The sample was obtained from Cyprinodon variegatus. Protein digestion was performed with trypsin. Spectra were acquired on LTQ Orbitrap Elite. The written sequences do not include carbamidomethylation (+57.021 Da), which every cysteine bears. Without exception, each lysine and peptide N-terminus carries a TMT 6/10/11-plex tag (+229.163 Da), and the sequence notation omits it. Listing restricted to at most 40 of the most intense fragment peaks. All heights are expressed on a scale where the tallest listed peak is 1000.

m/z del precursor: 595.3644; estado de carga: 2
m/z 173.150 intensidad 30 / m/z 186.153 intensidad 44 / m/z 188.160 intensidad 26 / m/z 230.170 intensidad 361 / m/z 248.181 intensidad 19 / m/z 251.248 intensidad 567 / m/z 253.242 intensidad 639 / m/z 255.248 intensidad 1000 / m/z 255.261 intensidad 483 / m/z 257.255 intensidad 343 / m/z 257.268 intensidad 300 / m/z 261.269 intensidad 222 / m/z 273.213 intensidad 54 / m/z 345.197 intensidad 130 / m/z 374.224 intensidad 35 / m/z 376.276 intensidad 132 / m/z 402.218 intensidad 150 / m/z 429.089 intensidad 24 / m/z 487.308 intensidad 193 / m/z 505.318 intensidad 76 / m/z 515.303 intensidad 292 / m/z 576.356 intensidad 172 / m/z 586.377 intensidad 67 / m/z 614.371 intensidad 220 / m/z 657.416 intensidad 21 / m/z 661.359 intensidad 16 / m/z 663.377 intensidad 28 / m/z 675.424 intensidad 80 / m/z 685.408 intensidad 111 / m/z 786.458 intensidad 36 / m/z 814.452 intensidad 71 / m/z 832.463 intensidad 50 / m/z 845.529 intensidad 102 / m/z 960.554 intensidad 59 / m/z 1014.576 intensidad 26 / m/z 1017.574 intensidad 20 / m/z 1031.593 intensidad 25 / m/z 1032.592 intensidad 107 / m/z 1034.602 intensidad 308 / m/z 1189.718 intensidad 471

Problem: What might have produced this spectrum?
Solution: DGLVAEK (confident, 99%)

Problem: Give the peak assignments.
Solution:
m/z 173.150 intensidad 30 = ? / m/z 186.153 intensidad 44 = ? / m/z 188.160 intensidad 26 = ? / m/z 230.170 intensidad 361 = whole tag / m/z 248.181 intensidad 19 = ? / m/z 251.248 intensidad 567 = ? / m/z 253.242 intensidad 639 = ? / m/z 255.248 intensidad 1000 = ? / m/z 255.261 intensidad 483 = ? / m/z 257.255 intensidad 343 = ? / m/z 257.268 intensidad 300 = ? / m/z 261.269 intensidad 222 = ? / m/z 273.213 intensidad 54 = ? / m/z 345.197 intensidad 130 = b1 / m/z 374.224 intensidad 35 = a2 / m/z 376.276 intensidad 132 = y1 / m/z 402.218 intensidad 150 = b2 / m/z 429.089 intensidad 24 = ? / m/z 487.308 intensidad 193 = a3 / m/z 505.318 intensidad 76 = y2 / m/z 515.303 intensidad 292 = b3 / m/z 576.356 intensidad 172 = y3 / m/z 586.377 intensidad 67 = a4 / m/z 614.371 intensidad 220 = b4 / m/z 657.416 intensidad 21 = y4-H2O / m/z 661.359 intensidad 16 = ? / m/z 663.377 intensidad 28 = ? / m/z 675.424 intensidad 80 = y4 / m/z 685.408 intensidad 111 = b5 / m/z 786.458 intensidad 36 = a6 / m/z 814.452 intensidad 71 = b6 / m/z 832.463 intensidad 50 = ? / m/z 845.529 intensidad 102 = y6 / m/z 960.554 intensidad 59 = ? / m/z 1014.576 intensidad 26 = ? / m/z 1017.574 intensidad 20 = ? / m/z 1031.593 intensidad 25 = ? / m/z 1032.592 intensidad 107 = ? / m/z 1034.602 intensidad 308 = ? / m/z 1189.718 intensidad 471 = parent

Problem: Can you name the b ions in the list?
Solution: b1, b2, b3, b4, b5 and b6.

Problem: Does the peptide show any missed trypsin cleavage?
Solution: No.